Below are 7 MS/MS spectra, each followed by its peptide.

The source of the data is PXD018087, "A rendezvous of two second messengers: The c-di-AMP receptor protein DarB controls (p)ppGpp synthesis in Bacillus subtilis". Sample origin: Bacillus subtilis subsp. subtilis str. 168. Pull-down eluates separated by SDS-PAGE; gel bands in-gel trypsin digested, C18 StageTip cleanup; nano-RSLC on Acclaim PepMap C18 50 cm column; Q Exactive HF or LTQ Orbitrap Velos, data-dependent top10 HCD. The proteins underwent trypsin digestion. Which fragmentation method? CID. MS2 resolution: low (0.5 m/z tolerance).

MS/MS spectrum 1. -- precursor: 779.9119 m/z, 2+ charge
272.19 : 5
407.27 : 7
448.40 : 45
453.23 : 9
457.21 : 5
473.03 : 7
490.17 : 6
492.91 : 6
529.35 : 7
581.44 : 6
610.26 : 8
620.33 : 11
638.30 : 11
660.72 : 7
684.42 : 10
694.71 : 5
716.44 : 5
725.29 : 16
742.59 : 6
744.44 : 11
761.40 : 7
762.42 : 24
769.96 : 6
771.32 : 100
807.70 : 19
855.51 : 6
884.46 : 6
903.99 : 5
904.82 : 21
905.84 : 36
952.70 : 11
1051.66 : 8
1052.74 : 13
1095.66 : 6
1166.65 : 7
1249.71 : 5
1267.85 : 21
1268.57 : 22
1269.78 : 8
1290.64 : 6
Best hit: QYTDFPFLVTLSK
Confidence: 99%
Mass error: +0.9 ppm; Source protein: Nitrate reductase alpha chain (narG, P42175); Protein positions: 337-349; Neutral mass: 1557.809 Da
Marked peaks: 448.40 [y4], 660.72 [y6], 807.70 [y7], 904.82 [y8], 453.23 [y8^2], 1051.66 [y9], 1166.65 [y10], 1267.85 [y11], 529.35 [y5-18], 1249.71 [y11-18], 490.17 [b4-18], 638.30 [b5-17], 771.32 [p-18^2]

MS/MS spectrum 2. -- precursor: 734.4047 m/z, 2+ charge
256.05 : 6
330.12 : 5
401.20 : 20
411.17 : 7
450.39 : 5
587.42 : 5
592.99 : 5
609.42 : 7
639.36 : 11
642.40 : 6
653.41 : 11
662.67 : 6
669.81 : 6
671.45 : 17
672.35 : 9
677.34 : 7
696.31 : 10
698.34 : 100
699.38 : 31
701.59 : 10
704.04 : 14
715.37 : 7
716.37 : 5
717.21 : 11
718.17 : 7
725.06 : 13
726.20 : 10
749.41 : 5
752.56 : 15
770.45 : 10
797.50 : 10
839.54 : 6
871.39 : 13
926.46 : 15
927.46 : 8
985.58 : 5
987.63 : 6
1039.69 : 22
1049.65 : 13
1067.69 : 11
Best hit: SIEVIEVPSIPER
Confidence: 99%
Mass error: -2.2 ppm; Source protein: Mannose-6-phosphate isomerase ManA (manA, O31646); Protein positions: 213-225; Neutral mass: 1466.795 Da
Marked peaks: 401.20 [y3], 698.34 [y6], 797.50 [y7], 926.46 [y8], 1039.69 [y9], 330.12 [b3], 671.45 [b6], 770.45 [b7], 1067.69 [b10], 411.17 [b4-18], 653.41 [b6-18], 752.56 [b7-18], 1049.65 [b10-18], 839.54 [a8], 672.35 [b6 iso1], 699.38 [y6 iso1], 927.46 [y8 iso1]

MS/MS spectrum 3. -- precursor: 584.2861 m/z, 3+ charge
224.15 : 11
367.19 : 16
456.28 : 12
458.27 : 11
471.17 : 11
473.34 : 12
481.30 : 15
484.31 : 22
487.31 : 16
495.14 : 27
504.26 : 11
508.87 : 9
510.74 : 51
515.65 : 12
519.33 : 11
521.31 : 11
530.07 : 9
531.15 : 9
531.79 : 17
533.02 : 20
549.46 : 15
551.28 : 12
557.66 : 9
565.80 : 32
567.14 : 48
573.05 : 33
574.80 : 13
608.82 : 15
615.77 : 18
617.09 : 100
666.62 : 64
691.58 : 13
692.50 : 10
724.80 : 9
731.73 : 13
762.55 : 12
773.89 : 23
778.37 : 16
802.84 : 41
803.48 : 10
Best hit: FGSQVAVM(+15.99)HSGLSTGEK
Confidence: 99%
Mass error: +0.5 ppm; Source protein: Replication restart protein PriA (priA, P94461); Protein positions: 340-356; Neutral mass: 1749.836 Da
Marked peaks: 521.31 [y5], 778.37 [y8], 458.27 [y9^2], 531.79 [y10^2], 617.09 [y12^2], 666.62 [y13^2], 773.89 [y15^2], 519.33 [b5], 615.77 [b12^2], 504.26 [y5-17], 487.31 [b9^2 or y14^3], 802.84 [b16^2 or y16^2]

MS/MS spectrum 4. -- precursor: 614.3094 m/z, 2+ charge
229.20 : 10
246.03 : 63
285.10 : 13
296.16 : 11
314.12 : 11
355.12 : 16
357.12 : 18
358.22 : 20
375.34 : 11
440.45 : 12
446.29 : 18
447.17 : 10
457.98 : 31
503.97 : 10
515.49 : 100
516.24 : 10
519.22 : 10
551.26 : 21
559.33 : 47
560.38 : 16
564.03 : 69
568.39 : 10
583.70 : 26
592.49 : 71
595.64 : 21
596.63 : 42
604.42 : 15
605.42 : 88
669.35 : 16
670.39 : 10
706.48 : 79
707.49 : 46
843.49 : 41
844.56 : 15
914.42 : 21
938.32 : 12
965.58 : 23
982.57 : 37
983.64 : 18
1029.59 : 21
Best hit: TPDAHFLAEAR
Confidence: 99%
Mass error: -0.1 ppm; Source protein: Nitrate reductase alpha chain (narG, P42175); Protein positions: 266-276; Neutral mass: 1226.604 Da
Marked peaks: 246.03 [y2], 375.34 [y3], 446.29 [y4], 559.33 [y5], 706.48 [y6], 843.49 [y7], 914.42 [y8], 457.98 [y8^2], 1029.59 [y9], 515.49 [y9^2], 564.03 [y10^2], 314.12 [b3], 669.35 [b6], 982.57 [b9], 229.20 [y2-17], 358.22 [y3-17], 296.16 [b3-18], 605.42 [p-18^2], 560.38 [y5 iso1], 707.49 [y6 iso1], 844.56 [y7 iso1], 983.64 [b9 iso1]

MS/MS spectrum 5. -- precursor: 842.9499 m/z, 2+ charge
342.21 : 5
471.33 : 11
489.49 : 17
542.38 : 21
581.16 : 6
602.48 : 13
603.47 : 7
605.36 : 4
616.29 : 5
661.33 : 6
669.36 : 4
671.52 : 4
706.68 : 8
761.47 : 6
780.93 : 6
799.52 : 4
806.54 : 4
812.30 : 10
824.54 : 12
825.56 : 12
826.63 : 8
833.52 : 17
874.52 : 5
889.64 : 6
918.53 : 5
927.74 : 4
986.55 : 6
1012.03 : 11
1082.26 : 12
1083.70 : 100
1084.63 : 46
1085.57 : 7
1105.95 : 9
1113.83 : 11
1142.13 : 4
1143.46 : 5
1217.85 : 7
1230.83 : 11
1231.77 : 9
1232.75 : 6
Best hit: IEVIFPPGGDAALTER
Confidence: 90%
Mass error: +1.2 ppm; Source protein: Uncharacterized protein YxeQ (yxeQ, P54956); Protein positions: 298-313; Neutral mass: 1683.885 Da
Marked peaks: 889.64 [y9], 986.55 [y10], 1083.70 [y11], 542.38 [y11^2], 1230.83 [y12], 342.21 [b3], 602.48 [b5], 671.52 [a6], 603.47 [b5 iso1], 1084.63 [y11 iso1], 1231.77 [y12 iso1]

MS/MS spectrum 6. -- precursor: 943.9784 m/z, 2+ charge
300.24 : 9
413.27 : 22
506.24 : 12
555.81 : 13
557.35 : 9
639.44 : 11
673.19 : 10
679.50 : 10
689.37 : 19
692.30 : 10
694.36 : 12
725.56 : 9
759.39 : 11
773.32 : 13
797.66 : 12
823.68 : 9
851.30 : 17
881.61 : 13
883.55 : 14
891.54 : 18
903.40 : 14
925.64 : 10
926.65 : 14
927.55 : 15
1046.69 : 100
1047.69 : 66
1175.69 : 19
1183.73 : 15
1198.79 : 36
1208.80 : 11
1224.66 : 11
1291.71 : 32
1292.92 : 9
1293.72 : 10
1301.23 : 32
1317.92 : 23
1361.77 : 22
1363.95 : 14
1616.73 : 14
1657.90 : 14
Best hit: IAVELADEPIFTSDNPR
Confidence: 90%
Mass error: +0.0 ppm; Source protein: UDP-N-acetylmuramoyl-L-alanyl-D-glutamate--2,6-diaminopimelate ligase (murE, Q03523); Protein positions: 395-411; Neutral mass: 1885.942 Da
Marked peaks: 689.37 [y6], 1046.69 [y9], 1175.69 [y10], 1361.77 [y12], 413.27 [b4], 1198.79 [b11], 694.36 [b7-18], 823.68 [b8-18], 1047.69 [y9 iso1]

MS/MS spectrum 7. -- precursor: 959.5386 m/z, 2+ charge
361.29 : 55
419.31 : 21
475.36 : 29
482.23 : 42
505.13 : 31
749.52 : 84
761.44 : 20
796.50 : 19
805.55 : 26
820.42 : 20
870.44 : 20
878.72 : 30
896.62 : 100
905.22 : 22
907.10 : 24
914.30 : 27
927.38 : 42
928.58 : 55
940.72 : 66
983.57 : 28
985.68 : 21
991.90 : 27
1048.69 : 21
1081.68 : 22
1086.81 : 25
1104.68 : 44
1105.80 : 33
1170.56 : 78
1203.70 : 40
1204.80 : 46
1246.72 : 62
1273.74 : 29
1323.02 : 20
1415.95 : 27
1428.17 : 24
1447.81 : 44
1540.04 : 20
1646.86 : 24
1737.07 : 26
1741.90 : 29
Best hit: SQSSIIVVGGGLAGLM(+15.99)ATIK
Confidence: 90%
Mass error: +1.1 ppm; Source protein: Succinate dehydrogenase flavoprotein subunit (sdhA, P08065); Protein positions: 2-21; Neutral mass: 1917.063 Da
Marked peaks: 361.29 [y3], 749.52 [y7], 820.42 [y8], 1104.68 [y12], 1203.70 [y13], 1415.95 [y15], 928.58 [b10], 985.68 [b11], 907.10 [y19-18^2], 796.50 [b8-18], 1081.68 [b12-17], 475.36 [a5], 1105.80 [y12 iso1]